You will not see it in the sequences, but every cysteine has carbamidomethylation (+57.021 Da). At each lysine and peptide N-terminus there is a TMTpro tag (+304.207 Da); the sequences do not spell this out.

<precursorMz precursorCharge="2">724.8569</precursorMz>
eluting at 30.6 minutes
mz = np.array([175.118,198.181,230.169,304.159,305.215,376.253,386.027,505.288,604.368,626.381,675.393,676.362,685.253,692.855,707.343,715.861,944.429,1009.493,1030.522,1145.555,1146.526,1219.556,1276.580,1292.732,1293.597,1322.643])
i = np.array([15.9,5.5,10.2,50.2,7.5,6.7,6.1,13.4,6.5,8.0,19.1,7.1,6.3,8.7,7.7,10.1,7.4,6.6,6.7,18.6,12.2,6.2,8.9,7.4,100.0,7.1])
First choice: AEVAPEEDER
Confidence in the match: 99%
Modified residues: only the fixed ones
Precursor mass error: -8.5 ppm
Matched intensity: 42%
Precursor neutral mass: 1447.699 Da
Stretches of unproven order: P5-E7
Explained peaks:
y1+	175.118
y2+	304.159
y8+	944.429
b1+	376.253
b2+	505.288
b3+	604.368
b4+	675.393
b7+	1030.522
b8+	1145.555
parent-H2O++	715.861

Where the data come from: Organisms in this study: Homo sapiens and Bos taurus. Conditions of this sample: strain: Expi293; material: cell line tryptic peptides; treatment: Tris quench. Proteolytic enzyme: trypsin. Mass spectrometer Orbitrap Ascend, fragmentation HCD.